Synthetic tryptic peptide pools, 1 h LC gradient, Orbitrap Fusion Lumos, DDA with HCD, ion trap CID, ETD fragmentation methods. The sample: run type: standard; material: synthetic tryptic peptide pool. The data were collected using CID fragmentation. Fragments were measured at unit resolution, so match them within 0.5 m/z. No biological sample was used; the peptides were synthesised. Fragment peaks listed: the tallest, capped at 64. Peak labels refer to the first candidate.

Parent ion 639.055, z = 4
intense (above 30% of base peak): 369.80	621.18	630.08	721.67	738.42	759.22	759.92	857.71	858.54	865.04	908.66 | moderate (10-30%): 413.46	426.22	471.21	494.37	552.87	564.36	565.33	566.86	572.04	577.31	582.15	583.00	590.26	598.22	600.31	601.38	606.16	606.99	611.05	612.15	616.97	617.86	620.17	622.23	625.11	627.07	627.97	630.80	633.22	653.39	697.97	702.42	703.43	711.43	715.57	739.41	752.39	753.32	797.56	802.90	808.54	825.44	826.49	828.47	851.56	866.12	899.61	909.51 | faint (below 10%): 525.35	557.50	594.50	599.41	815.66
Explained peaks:
m/z 369.80: y6++
m/z 494.37: y4
m/z 552.87: b9++
m/z 577.31: b5
m/z 711.43: b12++
m/z 721.67: y19+++
m/z 738.42: y6
m/z 739.41: y6 13C
m/z 759.22: y20+++
m/z 759.92: b13++
m/z 825.44: y7
m/z 826.49: y7 13C
m/z 865.04: b15++
m/z 908.66: b16++
Candidates, best first:
* YDLANQDHM[+15.9949]MDAPPLSPFPHIK: 60%
* YDLANQDHMM[+15.9949]DAPPLSPFPHIK: 35%
The fragments leave the site open.
Neutral mass: 2552.191 Da